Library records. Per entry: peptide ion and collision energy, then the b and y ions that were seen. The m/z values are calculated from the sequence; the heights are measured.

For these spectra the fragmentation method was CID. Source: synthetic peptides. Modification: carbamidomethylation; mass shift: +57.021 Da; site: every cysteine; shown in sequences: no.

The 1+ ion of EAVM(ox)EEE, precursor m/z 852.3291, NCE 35
277.103 13 y2
300.155 2 b3
406.146 37 y3
447.191 12 b4
553.181 46 y4
576.233 31 b5
652.249 36 y5
705.276 100 b6
723.287 2 y6

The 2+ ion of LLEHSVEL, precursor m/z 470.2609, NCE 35
227.175 9 b2
247.142 1 b4(2+)
261.145 11 y2
340.192 4 b6(2+)
356.218 2 b3
357.177 2 y6(2+)
404.714 48 b7(2+)
413.719 8 y7(2+)
447.245 25 y4
493.277 3 b4
580.309 2 b5
584.304 3 y5
679.377 47 b6
713.346 20 y6
808.420 100 b7
826.430 5 y7

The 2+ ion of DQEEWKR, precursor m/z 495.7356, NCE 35
175.119 26 y1
244.093 42 b2
303.214 11 y2
373.135 32 b3
374.193 26 y5(2+)
408.680 5 b6(2+)
438.222 100 y6(2+)
489.293 47 y3
618.336 47 y4
688.257 11 b5
747.378 100 y5
816.352 11 b6

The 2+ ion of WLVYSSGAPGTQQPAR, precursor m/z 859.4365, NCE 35
300.171 9 b2
343.209 14 y3
399.239 10 b3
427.728 2 y8(2+)
463.246 3 y9(2+)
471.267 12 y4
535.273 2 y11(2+)
562.302 5 b4
578.789 2 y12(2+)
599.326 8 y5
649.334 5 b5
660.321 9 y13(2+)
700.374 8 y6
709.855 15 y14(2+)
736.366 4 b6
757.395 6 y7
766.397 4 y15(2+)
793.388 8 b7
854.448 100 y8
864.425 2 b8
925.485 17 y9
961.478 2 b9
982.506 28 y10
1018.499 2 b10
1069.538 23 y11
1119.547 3 b11
1156.571 29 y12
1247.605 8 b12
1319.634 25 y13
1375.664 12 b13
1418.702 6 y14
1543.754 3 b15

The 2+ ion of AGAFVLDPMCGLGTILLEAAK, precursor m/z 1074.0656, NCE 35
418.230 9 y4
446.240 8 b5
514.821 6 y10(2+)
531.314 9 y5
543.332 6 y11(2+)
559.324 11 b6
623.347 6 y12(2+)
644.398 10 y6
674.351 20 b7
737.394 10 y14(2+)
757.482 2 y7
771.404 3 b8
794.907 13 y15(2+)
851.449 8 y16(2+)
858.529 4 y8
900.984 10 y17(2+)
902.444 13 b9
915.551 28 y9
974.518 19 y18(2+)
1010.036 13 y19(2+)
1028.635 12 y10
1038.547 7 y20(2+)
1062.475 7 b10
1085.656 12 y11
1119.496 3 b11
1232.580 16 b12
1245.687 14 y12
1289.602 4 b13
1376.728 6 y13
1390.649 3 b14
1473.780 100 y14
1503.733 7 b15
1588.807 44 y15
1616.818 3 b16
1701.891 15 y16
1729.902 5 b17
1800.960 1 y17
1858.944 2 b18

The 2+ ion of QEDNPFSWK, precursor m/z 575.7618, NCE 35
333.192 3 y2
420.224 5 y3
567.293 100 y4
664.345 16 y5
778.388 1 y6
893.415 3 y7

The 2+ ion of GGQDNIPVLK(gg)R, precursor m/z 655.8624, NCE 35
358.136 3 b4
417.257 7 y2
472.179 2 b5
530.341 8 y3
534.812 1 y8(2+)
568.807 5 b10(2+)
585.263 26 b6
598.841 6 y9(2+)
627.352 3 y10(2+)
629.409 2 y4
726.462 100 y5
781.384 3 b8
839.546 6 y6
894.468 3 b9
953.589 5 y7
1068.616 2 y8
1136.606 4 b10